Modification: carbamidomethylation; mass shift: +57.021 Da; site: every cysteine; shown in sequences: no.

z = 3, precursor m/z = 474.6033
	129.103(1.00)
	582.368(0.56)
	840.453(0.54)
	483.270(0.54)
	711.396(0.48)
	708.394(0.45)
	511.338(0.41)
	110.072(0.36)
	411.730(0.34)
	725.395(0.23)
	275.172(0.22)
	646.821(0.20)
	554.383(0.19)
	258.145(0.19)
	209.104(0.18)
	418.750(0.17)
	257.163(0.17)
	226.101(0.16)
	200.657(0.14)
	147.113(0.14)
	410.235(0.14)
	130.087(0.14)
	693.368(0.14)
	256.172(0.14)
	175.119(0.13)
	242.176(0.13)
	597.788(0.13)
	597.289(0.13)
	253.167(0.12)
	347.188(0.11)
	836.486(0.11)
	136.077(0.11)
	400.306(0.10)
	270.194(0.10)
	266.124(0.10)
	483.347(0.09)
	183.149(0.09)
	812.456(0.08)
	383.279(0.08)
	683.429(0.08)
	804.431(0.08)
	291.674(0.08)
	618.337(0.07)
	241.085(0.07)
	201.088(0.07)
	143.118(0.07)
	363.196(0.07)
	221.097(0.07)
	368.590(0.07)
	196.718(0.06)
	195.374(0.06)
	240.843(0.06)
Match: LRLQAEEVAHQK (99%)
Molecular formula: C61H104N20O19
Calculated monoisotopic mass: 1420.7787 Da
Mass error: +6.6 ppm
Explained intensity: 66%
Bond coverage: 8 of 11
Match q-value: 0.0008
Protein match: Plectin isoform X1 (PLEC, A0A6J0ULI9)
Residues: 1789-1800
Annotation:
	129.103(1.00) y1-H2O
	582.368(0.56) b5
	840.453(0.54) b7
	483.270(0.54) y4
	711.396(0.48) prec++
	708.394(0.45) ?
	511.338(0.41) b4
	110.072(0.36) immonium H
	411.730(0.34) b7-H2O++
	725.395(0.23) ?
	275.172(0.22) y2
	646.821(0.20) ?
	554.383(0.19) a5
	258.145(0.19) y2-NH3
	209.104(0.18) internal-AH
	418.750(0.17) ?
	257.163(0.17) y2-H2O
	226.101(0.16) ?
	200.657(0.14) ?
	147.113(0.14) y1
	410.235(0.14) ?
	130.087(0.14) y1-NH3
	693.368(0.14) y6-H2O
	256.172(0.14) b4++
	175.119(0.13) ?
	242.176(0.13) ?
	597.788(0.13) ?
	597.289(0.13) ?
	253.167(0.12) b2-NH3
	347.188(0.11) y6-H2O++
	836.486(0.11) ?
	136.077(0.11) ?
	400.306(0.10) ?
	270.194(0.10) b2
	266.124(0.10) internal-HQ
	483.347(0.09) ?
	183.149(0.09) ?
	812.456(0.08) ?
	383.279(0.08) b3
	683.429(0.08) ?
	804.431(0.08) ?
	291.674(0.08) y5++
	618.337(0.07) ?
	241.085(0.07) ?
	201.088(0.07) internal-AE
	143.118(0.07) ?
	363.196(0.07) ?
	221.097(0.07) ?
	368.590(0.07) ?
	196.718(0.06) ?
	195.374(0.06) ?
	240.843(0.06) ?

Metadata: The study's record names Anolis carolinensis and Pogona vitticeps. Sample conditions: material: back skin. Digested with trypsin. The fragmentation method was HCD, and the measurements were made on Orbitrap Exploris 480.